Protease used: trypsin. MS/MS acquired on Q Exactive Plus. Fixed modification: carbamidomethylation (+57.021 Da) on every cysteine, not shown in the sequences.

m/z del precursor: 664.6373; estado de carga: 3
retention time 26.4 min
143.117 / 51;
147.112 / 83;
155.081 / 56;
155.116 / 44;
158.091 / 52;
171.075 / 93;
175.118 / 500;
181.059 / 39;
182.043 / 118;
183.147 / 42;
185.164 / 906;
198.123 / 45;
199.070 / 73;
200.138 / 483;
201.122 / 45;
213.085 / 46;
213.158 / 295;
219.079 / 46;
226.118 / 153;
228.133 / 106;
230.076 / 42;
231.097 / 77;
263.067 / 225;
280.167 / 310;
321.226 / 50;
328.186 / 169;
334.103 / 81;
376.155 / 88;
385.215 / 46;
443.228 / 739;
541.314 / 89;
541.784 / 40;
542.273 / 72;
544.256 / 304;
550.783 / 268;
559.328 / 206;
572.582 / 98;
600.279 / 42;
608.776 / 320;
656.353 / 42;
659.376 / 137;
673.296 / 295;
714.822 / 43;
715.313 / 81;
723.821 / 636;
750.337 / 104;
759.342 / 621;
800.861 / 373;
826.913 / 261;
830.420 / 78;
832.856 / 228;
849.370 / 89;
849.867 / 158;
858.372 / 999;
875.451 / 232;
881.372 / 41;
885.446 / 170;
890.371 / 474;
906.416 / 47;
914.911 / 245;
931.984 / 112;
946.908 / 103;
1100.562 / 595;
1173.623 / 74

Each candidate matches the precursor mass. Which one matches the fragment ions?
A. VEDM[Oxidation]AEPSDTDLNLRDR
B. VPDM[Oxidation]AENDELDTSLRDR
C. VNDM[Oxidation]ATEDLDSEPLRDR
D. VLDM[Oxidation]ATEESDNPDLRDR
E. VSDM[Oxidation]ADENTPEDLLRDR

It's D: VLDM[Oxidation]ATEESDNPDLRDR.

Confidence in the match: firm
Annotated peaks:
- 158.091: y1-NH3
- 175.118: y1
- 185.164: a2
- 213.085: int PD
- 213.158: b2
- 219.079: int M[Oxidation]A
- 230.076: int DN
- 231.097: int TE
- 263.067: int DM[Oxidation]
- 280.167: y4^2
- 328.186: b3
- 334.103: int DM[Oxidation]A
- 385.215: int DLR
- 443.228: y7^2
- 541.314: y4-H2O
- 544.256: y9^2
- 559.328: y4
- 608.776: y10^2
- 673.296: y11^2
- 714.822: y12-H2O^2
- 715.313: y12-NH3^2
- 723.821: y12^2
- 750.337: y13-H2O^2
- 759.342: y13^2
- 800.861: y14-CH4SO^2
- 832.856: y14^2
- 858.372: y15-CH4SO^2
- 881.372: y15-H2O^2
- 885.446: y7
- 890.371: y15^2
- 914.911: y16-CH4SO^2
- 946.908: y16^2